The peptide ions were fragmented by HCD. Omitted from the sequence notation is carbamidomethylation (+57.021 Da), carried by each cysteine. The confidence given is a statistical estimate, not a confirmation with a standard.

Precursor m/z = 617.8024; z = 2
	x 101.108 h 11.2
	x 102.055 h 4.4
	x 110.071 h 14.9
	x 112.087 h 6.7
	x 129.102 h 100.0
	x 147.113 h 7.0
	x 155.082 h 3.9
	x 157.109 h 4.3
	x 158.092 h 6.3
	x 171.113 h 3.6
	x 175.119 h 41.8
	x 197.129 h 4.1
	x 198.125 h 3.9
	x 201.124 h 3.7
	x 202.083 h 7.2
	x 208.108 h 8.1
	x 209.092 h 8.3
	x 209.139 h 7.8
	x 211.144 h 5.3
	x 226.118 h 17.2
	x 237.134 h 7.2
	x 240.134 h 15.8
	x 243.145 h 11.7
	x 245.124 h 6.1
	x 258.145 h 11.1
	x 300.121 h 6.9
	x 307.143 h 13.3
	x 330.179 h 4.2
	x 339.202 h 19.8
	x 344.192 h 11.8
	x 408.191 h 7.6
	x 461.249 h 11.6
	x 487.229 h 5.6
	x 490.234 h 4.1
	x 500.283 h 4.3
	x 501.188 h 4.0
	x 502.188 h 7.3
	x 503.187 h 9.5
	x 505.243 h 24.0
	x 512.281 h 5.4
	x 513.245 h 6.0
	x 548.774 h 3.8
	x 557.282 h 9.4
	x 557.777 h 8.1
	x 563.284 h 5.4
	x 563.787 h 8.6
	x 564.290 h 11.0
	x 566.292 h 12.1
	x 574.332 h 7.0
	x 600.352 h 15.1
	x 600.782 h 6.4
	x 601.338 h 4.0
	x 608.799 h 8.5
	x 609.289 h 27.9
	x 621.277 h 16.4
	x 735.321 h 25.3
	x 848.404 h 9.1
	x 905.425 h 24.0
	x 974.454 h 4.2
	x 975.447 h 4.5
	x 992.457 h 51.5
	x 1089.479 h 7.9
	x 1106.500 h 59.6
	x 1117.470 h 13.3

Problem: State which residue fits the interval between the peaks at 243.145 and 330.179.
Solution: The peaks are 87.034 apart, matching serine (S) with residue mass 87.032.

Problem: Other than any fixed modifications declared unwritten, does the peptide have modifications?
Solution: Modifications to report: none.

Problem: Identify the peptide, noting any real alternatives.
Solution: KNSGLNCGTQR
P(correct): 99%
Next best: nothing close

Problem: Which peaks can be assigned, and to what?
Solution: y1 175.119 | y4 461.249 | y5 621.277 | y6 735.321 | y7 848.404 | y8 905.425 | y9 992.457 | y10 1106.500 | b2 243.145 | b3 330.179 | b5 500.283 | y1-H2O 157.109 | y1-NH3 158.092 | y9-H2O 974.454 | y10-NH3 1089.479 | b2-NH3 226.118 | a1 101.108 | p-H2O++ 608.799 | p-NH3++ 609.289 | int GL 171.113 | int NS 202.083 | int SGL-H2O 240.134 | int SGL 258.145 | immonium R-NH3 112.087

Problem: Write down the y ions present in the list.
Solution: y1, y4, y5, y6, y7, y8, y9 and y10.

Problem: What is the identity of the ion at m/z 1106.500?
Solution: What appears at m/z 1106.500 is y10, namely the last 10 residues (NSGLNCGTQR), charge 1+.

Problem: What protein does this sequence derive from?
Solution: Transcriptional repressor NF-X1 (NFX1, Q12986), residues 26 to 36.

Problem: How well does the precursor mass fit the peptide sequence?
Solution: Calculated m/z 617.8015 implies an error of +1.5 ppm.